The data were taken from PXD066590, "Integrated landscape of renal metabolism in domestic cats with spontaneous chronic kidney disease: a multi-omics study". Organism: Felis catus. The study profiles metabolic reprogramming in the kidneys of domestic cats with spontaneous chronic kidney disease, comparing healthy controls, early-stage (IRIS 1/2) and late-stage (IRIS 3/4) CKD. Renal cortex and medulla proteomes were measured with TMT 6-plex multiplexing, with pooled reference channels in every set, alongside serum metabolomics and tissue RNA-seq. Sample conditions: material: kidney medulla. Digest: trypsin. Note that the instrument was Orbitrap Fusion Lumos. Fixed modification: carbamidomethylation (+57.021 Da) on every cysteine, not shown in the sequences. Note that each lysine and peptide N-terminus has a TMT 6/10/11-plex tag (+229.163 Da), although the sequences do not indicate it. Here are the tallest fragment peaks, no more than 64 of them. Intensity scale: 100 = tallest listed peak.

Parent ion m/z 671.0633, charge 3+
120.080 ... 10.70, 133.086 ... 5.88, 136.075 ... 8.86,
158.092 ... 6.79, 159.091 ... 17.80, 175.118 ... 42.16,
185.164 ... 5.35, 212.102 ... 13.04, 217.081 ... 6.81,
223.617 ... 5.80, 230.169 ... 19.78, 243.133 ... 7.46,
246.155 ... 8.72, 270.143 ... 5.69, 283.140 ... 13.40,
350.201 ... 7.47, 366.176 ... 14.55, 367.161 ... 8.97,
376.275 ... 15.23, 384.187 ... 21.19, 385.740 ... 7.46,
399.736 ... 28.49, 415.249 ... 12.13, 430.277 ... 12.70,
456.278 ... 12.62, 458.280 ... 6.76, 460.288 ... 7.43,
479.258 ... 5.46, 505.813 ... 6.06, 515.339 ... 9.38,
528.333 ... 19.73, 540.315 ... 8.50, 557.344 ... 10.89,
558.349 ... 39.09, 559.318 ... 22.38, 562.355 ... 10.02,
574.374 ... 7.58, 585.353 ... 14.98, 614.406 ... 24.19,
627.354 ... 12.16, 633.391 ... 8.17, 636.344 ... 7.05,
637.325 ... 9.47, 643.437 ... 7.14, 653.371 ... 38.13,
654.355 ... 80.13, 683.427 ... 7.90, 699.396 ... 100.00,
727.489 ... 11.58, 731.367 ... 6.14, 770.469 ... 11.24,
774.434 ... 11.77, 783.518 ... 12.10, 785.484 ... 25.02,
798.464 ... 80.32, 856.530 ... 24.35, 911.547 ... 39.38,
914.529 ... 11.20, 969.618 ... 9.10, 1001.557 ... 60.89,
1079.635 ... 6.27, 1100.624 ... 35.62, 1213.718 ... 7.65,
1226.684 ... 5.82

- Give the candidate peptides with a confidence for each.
  NALGNVLVSELLEALAR
Confidence in the match: confident, 99%

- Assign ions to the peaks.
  [(699.396, "b5"), (798.464, "b6"), (1001.557, "y9"), (175.118, "y1"), (911.547, "b7"), (1100.624, "y10"), (785.484, "y7"), (559.318, "y5"), (230.169, "cleaved tag"), (528.333, "b3"), (585.353, "b4"), (430.277, "y4"), (415.249, "b2"), (770.469, "a6"), (914.529, "y8"), (246.155, "y2"), (1213.718, "y11"), (243.133, "int EL"), (217.081, "int SE"), (158.092, "y1-NH3"), (1079.635, "b9-H2O"), (1226.684, "b10")]

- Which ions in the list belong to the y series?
  y1, y2, y4, y5, y7, y8, y9, y10 and y11.

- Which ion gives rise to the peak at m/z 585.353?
  m/z 585.353 corresponds to b4, i.e. the first 4 residues (NALG), charge 1+.

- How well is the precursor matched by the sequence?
  By calculation the m/z is 671.0632, which means an error of +0.2 ppm.